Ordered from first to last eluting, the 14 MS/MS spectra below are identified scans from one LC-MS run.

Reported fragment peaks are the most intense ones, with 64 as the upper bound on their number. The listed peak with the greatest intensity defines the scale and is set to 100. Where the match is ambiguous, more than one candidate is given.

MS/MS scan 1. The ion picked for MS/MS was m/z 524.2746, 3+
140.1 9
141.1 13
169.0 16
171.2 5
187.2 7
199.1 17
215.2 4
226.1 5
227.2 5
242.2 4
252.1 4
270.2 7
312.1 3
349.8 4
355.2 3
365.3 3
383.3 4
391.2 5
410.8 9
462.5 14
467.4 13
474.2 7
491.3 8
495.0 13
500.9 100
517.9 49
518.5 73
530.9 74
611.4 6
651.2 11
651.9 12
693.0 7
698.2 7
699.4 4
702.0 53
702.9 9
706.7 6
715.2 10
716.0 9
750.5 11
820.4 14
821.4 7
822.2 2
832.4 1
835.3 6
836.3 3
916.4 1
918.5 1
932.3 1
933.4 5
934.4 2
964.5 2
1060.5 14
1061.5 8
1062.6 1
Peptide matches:
  APTIQPQHSHEAVR (prob. 99%)
Modified residues: none; Theoretical neutral mass: 1569.8012 Da; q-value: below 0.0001
What each peak is: 141.1 (a2), 169.0 (b2), 242.2 (a3), 252.1 (b3-H2O), 270.2 (b3), 349.8 (y6++), 355.2 (a4), 365.3 (b4-H2O), 383.3 (b4), 462.5 (y12-H2O+++), 474.2 (y4), 500.9 (y13+++), 518.5 (precursor-H2O+++), 530.9 (y9++), 611.4 (y5), 651.2 (y11++), 698.2 (y6), 702.0 (y12++), 750.5 (y13++), 835.3 (y7), 836.3 (y7 M+1), 1060.5 (y9), 1061.5 (y9 M+1)

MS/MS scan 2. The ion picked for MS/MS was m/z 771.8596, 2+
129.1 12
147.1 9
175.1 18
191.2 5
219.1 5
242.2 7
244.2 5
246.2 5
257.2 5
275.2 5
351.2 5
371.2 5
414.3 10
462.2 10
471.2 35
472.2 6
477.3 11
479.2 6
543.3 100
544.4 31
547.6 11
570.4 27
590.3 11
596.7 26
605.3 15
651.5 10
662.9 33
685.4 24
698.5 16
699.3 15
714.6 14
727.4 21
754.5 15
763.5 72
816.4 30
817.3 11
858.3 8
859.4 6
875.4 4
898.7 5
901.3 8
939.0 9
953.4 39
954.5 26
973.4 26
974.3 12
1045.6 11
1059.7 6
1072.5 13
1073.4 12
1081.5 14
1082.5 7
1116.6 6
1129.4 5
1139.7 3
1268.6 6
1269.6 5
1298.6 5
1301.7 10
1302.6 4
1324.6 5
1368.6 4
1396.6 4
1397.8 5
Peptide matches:
  FADQQHMDVGPAAR (prob. 99%)
Modified residues: none; Theoretical neutral mass: 1541.7045 Da; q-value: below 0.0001
What each peak is: 175.1 (y1), 191.2 (a2), 219.1 (b2), 246.2 (y2), 414.3 (y4), 462.2 (b4), 471.2 (y5), 472.2 (y5 M+1), 477.3 (y9++), 570.4 (y6), 590.3 (b5), 605.3 (y11++), 662.9 (y12++), 685.4 (y7), 698.5 (y13++), 727.4 (b6), 816.4 (y8), 817.3 (y8 M+1), 858.3 (b7), 953.4 (y9), 954.5 (y9 M+1), 973.4 (b8), 974.3 (b8 M+1), 1072.5 (b9), 1081.5 (y10), 1082.5 (y10 M+1), 1129.4 (b10), 1324.6 (y12), 1368.6 (b13)

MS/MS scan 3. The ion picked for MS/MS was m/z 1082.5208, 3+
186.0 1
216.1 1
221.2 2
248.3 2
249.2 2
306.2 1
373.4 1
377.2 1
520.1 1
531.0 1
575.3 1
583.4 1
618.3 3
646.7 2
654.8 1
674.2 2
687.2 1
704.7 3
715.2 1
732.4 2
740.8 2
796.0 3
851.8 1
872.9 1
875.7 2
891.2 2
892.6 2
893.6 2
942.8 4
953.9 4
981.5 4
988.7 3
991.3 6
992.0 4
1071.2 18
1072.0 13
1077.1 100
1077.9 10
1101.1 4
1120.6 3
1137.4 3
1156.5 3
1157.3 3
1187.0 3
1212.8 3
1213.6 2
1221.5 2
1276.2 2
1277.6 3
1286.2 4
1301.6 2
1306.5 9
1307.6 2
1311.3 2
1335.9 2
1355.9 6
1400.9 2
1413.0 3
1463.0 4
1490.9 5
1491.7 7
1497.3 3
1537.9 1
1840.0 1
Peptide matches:
  QHGVNVSVNASATPFQQPSGYGSHGYNTGRK (prob. 90%)
Modified residues: none; Theoretical neutral mass: 3244.5398 Da; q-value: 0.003
What each peak is: 618.3 (b6-NH3), 740.8 (y14++), 796.0 (y15-H2O++), 991.3 (y18++), 1120.6 (y21++), 1156.5 (y22++), 1306.5 (y25++), 1355.9 (y26++), 1413.0 (y27++), 1490.9 (y29++), 1491.7 (b15-H2O)

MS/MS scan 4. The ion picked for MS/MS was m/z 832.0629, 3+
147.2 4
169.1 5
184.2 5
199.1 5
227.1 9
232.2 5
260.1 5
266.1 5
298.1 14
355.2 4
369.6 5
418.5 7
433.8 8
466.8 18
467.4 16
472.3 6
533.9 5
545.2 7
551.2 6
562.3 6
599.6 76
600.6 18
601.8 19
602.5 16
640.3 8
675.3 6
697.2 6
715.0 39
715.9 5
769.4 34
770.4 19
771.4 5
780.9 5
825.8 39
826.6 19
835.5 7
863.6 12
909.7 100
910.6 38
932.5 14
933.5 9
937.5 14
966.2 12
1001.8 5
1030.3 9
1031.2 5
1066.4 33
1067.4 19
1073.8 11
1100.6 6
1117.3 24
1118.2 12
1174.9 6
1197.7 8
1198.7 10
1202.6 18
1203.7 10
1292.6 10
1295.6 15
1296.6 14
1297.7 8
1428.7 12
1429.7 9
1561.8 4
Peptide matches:
  RGEEPAEPAEPEPTEAWKDLDK (prob. 90%)
Modified residues: none; Theoretical neutral mass: 2493.1660 Da; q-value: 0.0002
What each peak is: 147.2 (y1), 433.8 (b8++), 533.9 (b10++), 551.2 (b5-H2O), 601.8 (y10++), 640.3 (b6), 675.3 (y18+++), 715.0 (y12++), 769.4 (b7), 770.4 (b7 M+1), 863.6 (y15++), 937.5 (b9), 1066.4 (b10), 1067.4 (b10 M+1), 1117.3 (b20++), 1174.9 (b21++), 1202.6 (y10), 1203.7 (y10 M+1), 1292.6 (b12), 1428.7 (y12), 1429.7 (y12 M+1)

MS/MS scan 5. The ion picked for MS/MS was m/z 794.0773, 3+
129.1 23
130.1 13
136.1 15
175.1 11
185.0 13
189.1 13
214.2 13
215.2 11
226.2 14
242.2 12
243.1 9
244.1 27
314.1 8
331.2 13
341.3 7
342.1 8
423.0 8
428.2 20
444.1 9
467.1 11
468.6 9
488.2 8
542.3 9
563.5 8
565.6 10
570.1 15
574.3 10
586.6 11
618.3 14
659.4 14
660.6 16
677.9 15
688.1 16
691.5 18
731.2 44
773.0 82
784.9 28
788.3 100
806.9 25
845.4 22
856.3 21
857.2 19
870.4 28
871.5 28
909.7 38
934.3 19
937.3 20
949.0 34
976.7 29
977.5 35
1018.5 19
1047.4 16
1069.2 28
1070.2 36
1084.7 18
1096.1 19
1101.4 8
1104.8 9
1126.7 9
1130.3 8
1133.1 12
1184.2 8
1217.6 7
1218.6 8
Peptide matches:
  QLNQGQVAWTGSRPPFPGQPSK (prob. 90%)
Modified residues: none; Theoretical neutral mass: 2379.2084 Da; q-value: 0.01
What each peak is: 129.1 (y1-H2O), 214.2 (a2), 242.2 (b2), 314.1 (y3-NH3), 331.2 (y3), 788.3 (precursor-H2O+++), 806.9 (y15++), 949.0 (y18++), 1070.2 (y20++), 1126.7 (y21++ or b10)

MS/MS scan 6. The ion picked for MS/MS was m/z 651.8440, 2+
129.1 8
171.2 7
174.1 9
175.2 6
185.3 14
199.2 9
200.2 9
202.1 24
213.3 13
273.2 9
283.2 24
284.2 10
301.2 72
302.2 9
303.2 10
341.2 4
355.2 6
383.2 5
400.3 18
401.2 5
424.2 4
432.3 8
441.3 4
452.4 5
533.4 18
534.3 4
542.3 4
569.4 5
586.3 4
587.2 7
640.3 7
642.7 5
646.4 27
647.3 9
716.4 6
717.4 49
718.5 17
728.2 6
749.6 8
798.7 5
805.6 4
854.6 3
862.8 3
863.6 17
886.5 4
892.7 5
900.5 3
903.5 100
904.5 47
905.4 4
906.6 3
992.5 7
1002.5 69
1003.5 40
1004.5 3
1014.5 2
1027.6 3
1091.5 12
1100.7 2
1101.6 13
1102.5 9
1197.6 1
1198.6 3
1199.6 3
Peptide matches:
  NSVVWALTEQR (prob. 99%)
Modified residues: none; Theoretical neutral mass: 1301.6728 Da; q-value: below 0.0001
What each peak is: 174.1 (a2), 185.3 (b2-NH3), 202.1 (b2), 273.2 (a3), 283.2 (b3-H2O), 301.2 (b3), 303.2 (y2), 383.2 (b4-NH3), 400.3 (b4), 401.2 (b4 M+1), 432.3 (y3), 452.4 (y7++), 533.4 (y4), 534.3 (y4 M+1), 569.4 (b5-NH3), 586.3 (b5), 640.3 (b6-NH3), 646.4 (y5), 647.3 (y5 M+1), 717.4 (y6), 718.5 (y6 M+1), 854.6 (b8-NH3), 886.5 (y7-NH3), 903.5 (y7), 904.5 (y7 M+1), 1002.5 (y8), 1003.5 (y8 M+1), 1100.7 (a10), 1101.6 (y9), 1102.5 (y9 M+1)

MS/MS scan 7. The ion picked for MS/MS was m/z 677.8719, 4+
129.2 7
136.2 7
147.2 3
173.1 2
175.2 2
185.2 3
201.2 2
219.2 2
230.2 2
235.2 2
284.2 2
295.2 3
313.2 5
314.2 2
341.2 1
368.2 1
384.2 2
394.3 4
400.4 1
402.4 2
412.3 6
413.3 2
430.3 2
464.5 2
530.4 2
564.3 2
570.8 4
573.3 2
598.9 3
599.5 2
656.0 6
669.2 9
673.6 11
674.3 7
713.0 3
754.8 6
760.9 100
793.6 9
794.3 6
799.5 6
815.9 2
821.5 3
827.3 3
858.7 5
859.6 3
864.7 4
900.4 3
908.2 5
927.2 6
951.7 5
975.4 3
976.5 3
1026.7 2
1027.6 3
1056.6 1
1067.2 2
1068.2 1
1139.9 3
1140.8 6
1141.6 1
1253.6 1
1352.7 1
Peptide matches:
  AGTTVPESIHSFIGDGLVKPEALNKK (prob. 99%)
Modified residues: none; Theoretical neutral mass: 2707.4545 Da; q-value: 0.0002
What each peak is: 573.3 (y5), 598.9 (y11++), 673.6 (precursor-H2O++++), 760.9 (y21+++), 793.6 (y22+++), 799.5 (y7), 858.7 (y16++), 975.4 (b10-H2O), 1139.9 (y21++)

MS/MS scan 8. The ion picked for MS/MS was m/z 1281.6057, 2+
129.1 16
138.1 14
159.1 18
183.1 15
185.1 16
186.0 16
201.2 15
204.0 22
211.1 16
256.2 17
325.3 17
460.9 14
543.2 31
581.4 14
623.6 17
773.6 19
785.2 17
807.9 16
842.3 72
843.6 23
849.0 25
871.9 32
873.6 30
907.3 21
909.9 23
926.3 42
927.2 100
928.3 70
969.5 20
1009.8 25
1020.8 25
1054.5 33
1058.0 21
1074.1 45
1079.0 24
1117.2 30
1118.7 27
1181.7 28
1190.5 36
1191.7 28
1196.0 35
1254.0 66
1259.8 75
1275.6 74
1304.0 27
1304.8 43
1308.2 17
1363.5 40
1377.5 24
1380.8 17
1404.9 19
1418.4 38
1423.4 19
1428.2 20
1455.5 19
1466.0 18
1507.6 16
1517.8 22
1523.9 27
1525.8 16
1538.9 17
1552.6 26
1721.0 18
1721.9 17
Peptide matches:
  SMTSSFLSSSEIHNPDPTTPLGEK (prob. 90%)
Modified residues: none; Theoretical neutral mass: 2561.1955 Da; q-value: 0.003
What each peak is: 543.2 (y5), 842.3 (y8), 1054.5 (y10)

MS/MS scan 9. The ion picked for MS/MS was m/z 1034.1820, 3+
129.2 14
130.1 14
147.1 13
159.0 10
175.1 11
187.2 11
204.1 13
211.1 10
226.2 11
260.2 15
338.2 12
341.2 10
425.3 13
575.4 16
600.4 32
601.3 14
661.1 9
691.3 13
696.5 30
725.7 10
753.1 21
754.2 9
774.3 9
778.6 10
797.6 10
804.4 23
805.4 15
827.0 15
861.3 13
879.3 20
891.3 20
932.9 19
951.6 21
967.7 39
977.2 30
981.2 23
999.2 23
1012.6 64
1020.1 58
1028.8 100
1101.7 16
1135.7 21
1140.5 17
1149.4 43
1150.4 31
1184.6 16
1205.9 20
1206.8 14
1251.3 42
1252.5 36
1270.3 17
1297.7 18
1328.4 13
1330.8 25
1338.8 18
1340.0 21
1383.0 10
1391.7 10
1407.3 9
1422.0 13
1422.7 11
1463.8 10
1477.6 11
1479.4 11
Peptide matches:
  AEHSHELSFPQGAIFSNVHPSVEPGWLK (prob. 99%)
Modified residues: none; Theoretical neutral mass: 3099.5203 Da; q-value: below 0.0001
What each peak is: 130.1 (y1-NH3), 147.1 (y1), 159.0 (imm(W)), 260.2 (y2), 338.2 (b3), 425.3 (b4), 575.4 (y10++), 600.4 (y5), 601.3 (y5 M+1), 661.1 (b12++), 691.3 (b6), 696.5 (b13++), 753.1 (b14++), 804.4 (b7), 805.4 (b7 M+1), 891.3 (y16++ or b8), 967.7 (y26+++ or b18-H2O++), 1012.6 (y9), 1135.7 (b10), 1149.4 (y10 or y21++), 1205.9 (y22++), 1251.3 (b23++), 1270.3 (y23++), 1328.4 (b25++), 1338.8 (y24++), 1391.7 (b13), 1477.6 (b27++)

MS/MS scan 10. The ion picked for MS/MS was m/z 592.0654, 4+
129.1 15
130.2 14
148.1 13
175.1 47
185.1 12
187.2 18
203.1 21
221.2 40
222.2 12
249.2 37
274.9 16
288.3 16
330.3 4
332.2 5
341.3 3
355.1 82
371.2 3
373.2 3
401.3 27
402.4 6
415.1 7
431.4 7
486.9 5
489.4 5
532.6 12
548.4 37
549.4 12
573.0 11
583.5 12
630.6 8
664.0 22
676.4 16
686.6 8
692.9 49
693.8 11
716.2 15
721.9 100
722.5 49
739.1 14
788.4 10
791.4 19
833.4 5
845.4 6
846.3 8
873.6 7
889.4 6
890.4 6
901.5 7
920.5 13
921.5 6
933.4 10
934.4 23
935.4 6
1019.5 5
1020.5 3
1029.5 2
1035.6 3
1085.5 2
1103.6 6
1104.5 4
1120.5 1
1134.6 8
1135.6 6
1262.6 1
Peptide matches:
  DSSSTGRVVTLKDVEDGAFLLR (prob. 99%)
Modified residues: none; Theoretical neutral mass: 2364.2285 Da; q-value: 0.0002
What each peak is: 175.1 (y1), 185.1 (b2-H2O), 203.1 (b2), 274.9 (y4++), 288.3 (y2), 401.3 (y3), 402.4 (y3 M+1), 548.4 (y4), 549.4 (y4 M+1), 664.0 (y18+++), 676.4 (y6), 692.9 (y19+++), 721.9 (y20+++), 739.1 (y13++), 791.4 (y7), 845.4 (b16++), 889.4 (b9), 920.5 (y8), 921.5 (y8 M+1), 1019.5 (y9), 1020.5 (y9 M+1), 1085.5 (b11-H2O), 1103.6 (b11), 1104.5 (b11 M+1), 1134.6 (y10), 1135.6 (y10 M+1), 1262.6 (y11)

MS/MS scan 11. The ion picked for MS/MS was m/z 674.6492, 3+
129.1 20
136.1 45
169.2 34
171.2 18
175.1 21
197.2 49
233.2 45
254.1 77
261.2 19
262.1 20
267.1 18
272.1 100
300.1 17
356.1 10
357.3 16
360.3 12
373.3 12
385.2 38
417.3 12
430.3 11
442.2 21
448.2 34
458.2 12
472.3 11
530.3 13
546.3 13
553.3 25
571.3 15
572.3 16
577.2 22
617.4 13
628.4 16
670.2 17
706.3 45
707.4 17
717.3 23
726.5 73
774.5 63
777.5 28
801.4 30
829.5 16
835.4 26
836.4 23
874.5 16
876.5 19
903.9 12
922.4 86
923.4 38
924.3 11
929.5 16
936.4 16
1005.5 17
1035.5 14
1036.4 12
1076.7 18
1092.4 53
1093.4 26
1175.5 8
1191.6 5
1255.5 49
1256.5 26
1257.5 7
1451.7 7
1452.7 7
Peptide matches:
  [Acetyl]-ATGLGEPVYGLSEEEGESR (prob. 99%)
Modified residues: acetylation on the N-terminus; Theoretical neutral mass: 2020.9225 Da; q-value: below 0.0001
What each peak is: 136.1 (imm(Y)), 175.1 (y1), 254.1 (b3-H2O), 262.1 (y2), 272.1 (b3), 385.2 (b4), 430.3 (y4-H2O), 442.2 (b5), 448.2 (y4), 553.3 (b6-H2O), 571.3 (b6), 577.2 (y5), 628.4 (y11++), 706.3 (y6), 707.4 (y6 M+1), 717.3 (y13-H2O++), 726.5 (y13++), 835.4 (y7), 922.4 (y8), 923.4 (y8 M+1), 1035.5 (y9), 1036.4 (y9 M+1), 1092.4 (y10), 1093.4 (y10 M+1), 1255.5 (y11), 1256.5 (y11 M+1), 1451.7 (y13), 1452.7 (y13 M+1)

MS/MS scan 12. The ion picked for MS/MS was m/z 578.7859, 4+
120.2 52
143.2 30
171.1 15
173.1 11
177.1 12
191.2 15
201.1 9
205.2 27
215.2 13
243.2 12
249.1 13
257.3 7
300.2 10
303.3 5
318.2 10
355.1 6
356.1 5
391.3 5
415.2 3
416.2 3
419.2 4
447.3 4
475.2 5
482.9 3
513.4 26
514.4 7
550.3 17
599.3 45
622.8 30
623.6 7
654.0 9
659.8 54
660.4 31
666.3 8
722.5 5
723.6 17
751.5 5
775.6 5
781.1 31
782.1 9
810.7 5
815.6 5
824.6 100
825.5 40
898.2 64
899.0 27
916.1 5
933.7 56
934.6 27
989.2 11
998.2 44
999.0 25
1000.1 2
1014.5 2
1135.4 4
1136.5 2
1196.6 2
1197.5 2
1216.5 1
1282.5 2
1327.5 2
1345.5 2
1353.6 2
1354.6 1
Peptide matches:
  FGIEAFSDCLRYEMHPLGVK (prob. 99%)
Modified residues: none; Theoretical neutral mass: 2311.1129 Da; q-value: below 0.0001
What each peak is: 120.2 (imm(F)), 177.1 (a2), 205.2 (b2), 257.3 (y5++), 300.2 (b3-H2O), 303.3 (y3), 318.2 (b3), 391.3 (y7++), 416.2 (y4), 419.2 (a4), 447.3 (b4), 482.9 (y12+++), 513.4 (y5), 514.4 (y5 M+1), 550.3 (y14+++), 599.3 (y15+++), 622.8 (y16+++), 722.5 (y19+++), 723.6 (y12++), 781.1 (y13++), 815.6 (y14-H2O++), 824.6 (y14++), 898.2 (y15++), 933.7 (y16++), 989.2 (y17-H2O++), 998.2 (y17++)

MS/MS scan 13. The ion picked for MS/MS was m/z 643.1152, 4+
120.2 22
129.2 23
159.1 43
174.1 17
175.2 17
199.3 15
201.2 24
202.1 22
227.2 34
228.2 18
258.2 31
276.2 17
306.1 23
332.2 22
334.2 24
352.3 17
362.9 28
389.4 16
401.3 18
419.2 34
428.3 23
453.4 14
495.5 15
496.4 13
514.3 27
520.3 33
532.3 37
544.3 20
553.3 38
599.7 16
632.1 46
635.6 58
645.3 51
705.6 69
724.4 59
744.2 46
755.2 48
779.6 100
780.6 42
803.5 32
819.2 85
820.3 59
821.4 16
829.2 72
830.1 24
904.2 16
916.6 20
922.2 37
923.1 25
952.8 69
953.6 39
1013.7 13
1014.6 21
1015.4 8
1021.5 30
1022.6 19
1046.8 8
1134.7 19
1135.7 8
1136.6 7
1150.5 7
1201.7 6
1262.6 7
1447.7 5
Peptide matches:
  NSLTHIPGIGAVFQIYIIKDLEK (prob. 99%)
Modified residues: none; Theoretical neutral mass: 2568.4316 Da; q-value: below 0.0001
What each peak is: 120.2 (imm(F)), 129.2 (y1-H2O), 174.1 (a2), 276.2 (y2), 389.4 (y3), 553.3 (b5), 632.1 (y5), 635.6 (y17+++), 645.3 (b13-H2O++), 705.6 (y11++), 755.2 (y12++), 819.2 (y14++ or y22+++), 904.2 (y16++ or b17-H2O++), 952.8 (y17++), 1021.5 (y8), 1022.6 (y8 M+1), 1134.7 (y9), 1135.7 (y9 M+1), 1262.6 (y10)

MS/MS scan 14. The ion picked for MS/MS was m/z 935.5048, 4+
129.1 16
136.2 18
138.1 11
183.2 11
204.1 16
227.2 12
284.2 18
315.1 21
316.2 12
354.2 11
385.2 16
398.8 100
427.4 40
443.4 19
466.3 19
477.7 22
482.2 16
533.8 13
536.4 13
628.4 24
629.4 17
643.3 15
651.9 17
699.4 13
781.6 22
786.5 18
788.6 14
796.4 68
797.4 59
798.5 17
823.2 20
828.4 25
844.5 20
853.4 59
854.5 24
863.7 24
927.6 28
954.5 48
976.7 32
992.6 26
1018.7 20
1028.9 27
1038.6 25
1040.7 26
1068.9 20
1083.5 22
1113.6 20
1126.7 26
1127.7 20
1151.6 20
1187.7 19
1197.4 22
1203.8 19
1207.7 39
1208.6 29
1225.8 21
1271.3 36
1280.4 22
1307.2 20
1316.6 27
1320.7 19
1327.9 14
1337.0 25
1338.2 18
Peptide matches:
  GLLTVDGELVEYGPIQAQVHPGLATLLTGPAGQKPQA (prob. 90%)
Modified residues: none; Theoretical neutral mass: 3737.9992 Da; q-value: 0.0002
What each peak is: 136.2 (imm(Y)), 284.2 (b3), 315.1 (y3), 385.2 (b4), 398.8 (y8++), 427.4 (y9++), 443.4 (y4), 466.3 (b5-H2O), 477.7 (y10++), 628.4 (y6 or a7), 699.4 (y7), 796.4 (y8), 853.4 (y9), 854.5 (y9 M+1), 954.5 (y10), 1028.9 (y30+++), 1126.7 (b11), 1127.7 (b11 M+1), 1197.4 (y24++), 1225.8 (y25++), 1271.3 (b25-H2O++), 1280.4 (b25++), 1307.2 (y26++), 1327.9 (b26-H2O++), 1337.0 (b26++)

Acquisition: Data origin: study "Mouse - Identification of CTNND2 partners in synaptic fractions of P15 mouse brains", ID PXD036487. The sample under study is from Mus musculus. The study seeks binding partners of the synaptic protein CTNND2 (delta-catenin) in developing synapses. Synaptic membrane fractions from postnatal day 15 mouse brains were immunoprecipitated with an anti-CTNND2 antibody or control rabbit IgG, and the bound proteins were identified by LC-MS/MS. Sample details: strain: Swiss; material: brain synaptic membrane fraction; time: postnatal day 15. Enzymatic digestion was performed using trypsin. Acquisition details: instrument Orbitrap Fusion, fragmentation HCD. Fragment tolerance: 0.5 m/z.